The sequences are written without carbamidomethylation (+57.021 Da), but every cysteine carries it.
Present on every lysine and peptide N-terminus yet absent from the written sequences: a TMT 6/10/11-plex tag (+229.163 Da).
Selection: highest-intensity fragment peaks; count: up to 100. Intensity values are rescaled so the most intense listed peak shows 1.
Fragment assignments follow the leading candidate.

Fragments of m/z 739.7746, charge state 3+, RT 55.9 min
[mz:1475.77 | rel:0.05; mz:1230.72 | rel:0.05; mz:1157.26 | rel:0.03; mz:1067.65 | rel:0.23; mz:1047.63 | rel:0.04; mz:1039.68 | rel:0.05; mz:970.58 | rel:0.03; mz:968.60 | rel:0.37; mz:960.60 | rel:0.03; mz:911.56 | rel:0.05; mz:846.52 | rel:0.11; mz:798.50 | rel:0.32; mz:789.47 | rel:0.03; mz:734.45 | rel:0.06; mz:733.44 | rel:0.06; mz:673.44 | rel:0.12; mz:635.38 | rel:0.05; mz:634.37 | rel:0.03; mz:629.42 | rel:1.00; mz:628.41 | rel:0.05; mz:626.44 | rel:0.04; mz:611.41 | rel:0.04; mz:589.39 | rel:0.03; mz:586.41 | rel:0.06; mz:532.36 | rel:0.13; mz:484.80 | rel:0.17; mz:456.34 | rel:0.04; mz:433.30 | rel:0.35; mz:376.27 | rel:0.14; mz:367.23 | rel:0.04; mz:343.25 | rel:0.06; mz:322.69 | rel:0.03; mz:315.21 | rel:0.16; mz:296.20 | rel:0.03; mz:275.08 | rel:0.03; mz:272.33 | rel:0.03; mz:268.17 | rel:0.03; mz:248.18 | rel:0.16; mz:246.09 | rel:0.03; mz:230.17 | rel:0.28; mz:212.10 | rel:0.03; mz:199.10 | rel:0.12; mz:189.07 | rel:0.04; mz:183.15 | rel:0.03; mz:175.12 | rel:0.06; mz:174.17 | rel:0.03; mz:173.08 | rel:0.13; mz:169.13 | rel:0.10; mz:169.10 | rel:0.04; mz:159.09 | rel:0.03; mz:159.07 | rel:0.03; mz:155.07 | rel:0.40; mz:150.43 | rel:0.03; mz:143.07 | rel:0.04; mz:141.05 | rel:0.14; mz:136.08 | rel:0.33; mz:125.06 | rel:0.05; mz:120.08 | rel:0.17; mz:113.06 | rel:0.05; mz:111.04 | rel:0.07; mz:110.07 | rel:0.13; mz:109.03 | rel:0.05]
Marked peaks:
| m/z | ion |
|---|---|
| 136.08 | imm. Y |
| 189.07 | int. GM |
| 230.17 | intact tag |
| 246.09 | int. GMG |
| 268.17 | int. GIP |
| 315.21 | y4++ |
| 343.25 | b1+ |
| 376.27 | y1+ |
| 433.30 | y2+ |
| 456.34 | b2+ |
| 532.36 | y3+ |
| 611.41 | y4-H2O+ |
| 626.44 | b4+ |
| 629.42 | y4+ |
| 798.50 | b6+ |
| 911.56 | b7+ |
| 968.60 | b8+ |
| 1067.65 | b9+ |
| 1230.72 | b10+ |
Best match: ILGLGDLGVYGMGIPVGK
Confidence in the match: 99%
Alternatives: none
PTMs: only the fixed ones
Monoisotopic mass: 2216.3008 Da
Mass error: +0.5 ppm
Intensity explained: 55%
Cleavages seen: 12 of 17
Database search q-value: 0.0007
From protein: NAD-dependent malic enzyme, mitochondrial (ME2, P23368)
Residues: 166-183
Protein's organism: Homo sapiens
Observed mass: 2216.302 Da
Order not fixed by the main ion series: G3-L4, G5-D6, G11-I14

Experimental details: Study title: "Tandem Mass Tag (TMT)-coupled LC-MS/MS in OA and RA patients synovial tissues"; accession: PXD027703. Taxon: Homo sapiens. Experimental condition: run type: fraction series; material: synovial tissue; mixed groups: rheumatoid arthritis pools and osteoarthritis pools; extract: high pH reversed-phase peptide fraction. For digestion, trypsin was used. Precursors were fragmented using HCD; instrument: Q Exactive.